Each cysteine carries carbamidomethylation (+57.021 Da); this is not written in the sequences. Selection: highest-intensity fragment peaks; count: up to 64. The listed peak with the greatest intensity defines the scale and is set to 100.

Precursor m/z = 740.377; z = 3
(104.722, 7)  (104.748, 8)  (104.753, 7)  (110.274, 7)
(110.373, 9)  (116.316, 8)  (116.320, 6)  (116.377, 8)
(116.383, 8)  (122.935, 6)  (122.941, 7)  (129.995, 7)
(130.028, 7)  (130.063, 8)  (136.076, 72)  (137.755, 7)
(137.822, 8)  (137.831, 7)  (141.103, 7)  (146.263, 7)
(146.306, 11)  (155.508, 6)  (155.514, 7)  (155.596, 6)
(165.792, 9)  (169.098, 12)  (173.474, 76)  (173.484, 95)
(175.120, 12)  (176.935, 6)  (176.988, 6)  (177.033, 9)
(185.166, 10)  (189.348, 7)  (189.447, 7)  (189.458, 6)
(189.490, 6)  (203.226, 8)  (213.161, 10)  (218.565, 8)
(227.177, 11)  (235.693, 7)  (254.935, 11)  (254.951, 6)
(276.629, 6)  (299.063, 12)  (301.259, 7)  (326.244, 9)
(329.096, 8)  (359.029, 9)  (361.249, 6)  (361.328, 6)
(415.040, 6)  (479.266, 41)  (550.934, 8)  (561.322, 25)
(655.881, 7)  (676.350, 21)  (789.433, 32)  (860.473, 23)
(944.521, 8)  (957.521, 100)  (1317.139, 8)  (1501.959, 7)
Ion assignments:
imm. Y	136.076
y1+	175.120
a2+	185.166
b2+	213.161
b3+	326.244
y9++	479.266
y5+	561.322
y6+	676.350
y7+	789.433
y8+	860.473
y9+	957.521
Match: VIILACENDAYPALDMAALR (probable)
PTMs: only the fixed ones | Chemical formula: C97H159N25O30S2 | Share of listed intensity explained: 39% | Bonds covered: 8 of 19 | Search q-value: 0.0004

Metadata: Sample species: Nitratidesulfovibrio vulgaris str. Hildenborough. Sample details: strain: Hildenborough DSM 644; material: whole cell pellet; treatment: no sulfamethoxazole; dose: 0 µM; medium: hydrogen, acetate, sulfate; time: day 31, late stationary phase; extract: tryptic digest of crude extract. Peptides were generated by digestion with trypsin. Mass spectrometer: Orbitrap Fusion. Fragmentation method: HCD.